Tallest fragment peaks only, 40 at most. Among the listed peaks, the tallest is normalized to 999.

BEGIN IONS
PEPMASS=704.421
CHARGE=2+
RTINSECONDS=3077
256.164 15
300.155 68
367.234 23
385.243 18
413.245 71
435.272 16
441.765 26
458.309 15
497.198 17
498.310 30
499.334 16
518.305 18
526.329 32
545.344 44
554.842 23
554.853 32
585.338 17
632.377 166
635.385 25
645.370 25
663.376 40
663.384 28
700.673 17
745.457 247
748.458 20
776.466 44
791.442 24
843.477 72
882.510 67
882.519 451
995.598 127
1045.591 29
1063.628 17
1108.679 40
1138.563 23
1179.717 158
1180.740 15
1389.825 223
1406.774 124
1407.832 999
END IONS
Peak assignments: {"y4": 458.309, "y5 +S": 545.344, "y6 +S": 632.377, "y7 +L": 745.457, "y8 +H": 882.519, "y8^2": 441.765, "y9 +I": 995.598, "y9^2": 498.310, "y10 +L": 1108.679, "y10^2": 554.842, "y11 +A": 1179.717, "b3 +EVA": 300.155, "b4 +L": 413.245, "b5 +I": 526.329, "b6 +H": 663.384, "b7 +L": 776.466, "b10 +SSL": 1063.628, "b6-H2O": 645.370, "b10-H2O": 1045.591, "a4": 385.243, "a6": 635.385, "p": 1407.832, "internal-ALIH": 435.272}
Best hit: EVALIHLSSLIGR (confidence 0.99)
Chemical formula: C63H110N18O18 | Matched intensity: 78% | Bonds covered: 9 of 12 | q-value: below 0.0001 | Neutral mass: 1406.827 Da | Order taken from the database: E1-V2, I11-R13

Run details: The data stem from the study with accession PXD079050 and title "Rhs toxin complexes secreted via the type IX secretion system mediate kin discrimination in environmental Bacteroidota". The sample analysed here came from Chryseobacterium nematophagum. Recorded for this sample: material: culture supernatant (secreted proteins); time: overnight culture; extract: TCA precipitation. The protease here was trypsin. MS used: timsTOF HT.